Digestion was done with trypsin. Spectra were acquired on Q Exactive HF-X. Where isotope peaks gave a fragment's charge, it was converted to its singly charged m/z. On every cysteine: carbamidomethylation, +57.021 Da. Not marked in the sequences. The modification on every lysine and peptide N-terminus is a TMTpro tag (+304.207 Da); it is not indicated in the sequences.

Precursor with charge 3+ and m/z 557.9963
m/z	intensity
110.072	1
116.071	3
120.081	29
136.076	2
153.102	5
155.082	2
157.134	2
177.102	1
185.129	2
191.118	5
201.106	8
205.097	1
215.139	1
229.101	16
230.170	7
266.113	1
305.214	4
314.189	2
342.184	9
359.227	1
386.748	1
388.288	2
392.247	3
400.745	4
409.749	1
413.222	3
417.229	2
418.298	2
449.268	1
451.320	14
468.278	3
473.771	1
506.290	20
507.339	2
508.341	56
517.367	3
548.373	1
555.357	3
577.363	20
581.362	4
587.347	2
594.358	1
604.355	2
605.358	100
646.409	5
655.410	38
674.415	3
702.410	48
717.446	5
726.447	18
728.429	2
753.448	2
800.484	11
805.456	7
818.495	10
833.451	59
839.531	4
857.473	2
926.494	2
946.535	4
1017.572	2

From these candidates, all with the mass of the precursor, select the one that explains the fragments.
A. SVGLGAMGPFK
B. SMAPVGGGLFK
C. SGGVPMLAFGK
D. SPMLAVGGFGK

Answer: C (SGGVPMLAFGK).

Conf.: 0.99
Identified fragments:
ion	m/z
imm. F	120.081
internal LA-CO	157.134
internal FG-CO	177.102
internal LA	185.129
internal PM-CO	201.106
internal FG	205.097
internal PM	229.101
whole tag	305.214
internal PML	342.184
b1	392.247
internal PMLA	413.222
b2	449.268
y1	451.320
b3	506.290
y2	508.341
a4	577.363
b4-H2O	587.347
b4	605.358
y3	655.410
a5	674.415
b5	702.410
y4	726.447
a6	805.456
b6	833.451
y5	839.531
b7	946.535
b8	1017.572